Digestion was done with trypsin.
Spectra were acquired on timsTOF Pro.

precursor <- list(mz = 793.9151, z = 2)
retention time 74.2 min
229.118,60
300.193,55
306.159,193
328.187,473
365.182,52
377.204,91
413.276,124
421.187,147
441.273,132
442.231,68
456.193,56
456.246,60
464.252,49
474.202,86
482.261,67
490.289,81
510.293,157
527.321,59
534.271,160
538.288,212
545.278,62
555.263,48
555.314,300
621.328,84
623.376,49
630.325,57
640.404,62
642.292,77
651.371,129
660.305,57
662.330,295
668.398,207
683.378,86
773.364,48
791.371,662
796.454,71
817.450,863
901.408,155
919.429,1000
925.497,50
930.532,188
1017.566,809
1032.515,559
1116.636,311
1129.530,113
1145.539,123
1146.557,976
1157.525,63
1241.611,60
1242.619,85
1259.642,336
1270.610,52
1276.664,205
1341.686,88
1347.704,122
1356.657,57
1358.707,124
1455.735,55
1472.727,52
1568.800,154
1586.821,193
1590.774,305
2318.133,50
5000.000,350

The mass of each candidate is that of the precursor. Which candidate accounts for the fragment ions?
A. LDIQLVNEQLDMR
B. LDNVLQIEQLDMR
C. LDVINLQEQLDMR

Final answer: C, LDVINLQEQLDMR.

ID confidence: 99%
Matched peaks:
m/z 306.16: y2
m/z 421.19: y3
m/z 534.27: y4
m/z 662.33: y5
m/z 791.37: y6
m/z 919.43: y7
m/z 1032.52: y8
m/z 1146.56: y9
m/z 1259.64: y10
m/z 630.33: y10++
m/z 1358.71: y11
m/z 229.12: b2
m/z 328.19: b3
m/z 441.27: b4
m/z 555.31: b5
m/z 668.40: b6
m/z 796.45: b7
m/z 925.50: b8
m/z 773.36: y6-H2O
m/z 1129.53: y9-NH3
m/z 1242.62: y10-NH3
m/z 1341.69: y11-NH3
m/z 1455.74: y12-H2O
m/z 538.29: b5-NH3
m/z 651.37: b6-NH3
m/z 300.19: a3
m/z 413.28: a4
m/z 527.32: a5
m/z 640.40: a6
m/z 1586.82: prec
m/z 442.23: internal DVIN